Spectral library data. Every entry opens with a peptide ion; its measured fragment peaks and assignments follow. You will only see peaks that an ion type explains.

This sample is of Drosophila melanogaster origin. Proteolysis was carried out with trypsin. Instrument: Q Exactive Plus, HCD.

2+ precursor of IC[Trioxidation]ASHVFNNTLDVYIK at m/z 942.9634
(130.0866;0.260) = y1-NH3
(136.0758;0.427) = Imm-Y
(147.1130;0.579) = y1
(225.0984;0.233) = int. SH
(260.1972;0.432) = y2
(296.1358;0.199) = int. ASH
(324.1668;0.166) = int. SHV
(395.2043;0.170) = int. ASHV
(423.2603;0.858) = y3
(447.1307;0.161) = int. C[Trioxidation]ASH
(522.3287;0.415) = y4
(542.2023;0.102) = b5-H2O
(560.2139;0.194) = b5
(631.2867;0.247) = a6
(637.3578;0.281) = y5
(659.2830;0.164) = b6
(731.8881;0.412) = y12++
(750.4433;0.198) = y6
(766.8987;0.096) = y13-NH3++
(775.4049;0.606) = y13++
(801.9183;0.131) = y14-H2O++
(802.4156;0.141) = y14-NH3++
(806.3491;0.144) = b7
(810.9226;0.900) = y14++
(834.4681;0.122) = y7-NH3
(851.4885;0.190) = y7
(877.9121;0.096) = y15-NH3++
(886.4183;0.265) = y15++
(965.5341;0.171) = y8
(1079.5756;0.467) = y9
(1226.6412;1.000) = y10
(1325.7139;0.402) = y11
Estimated probability: 90%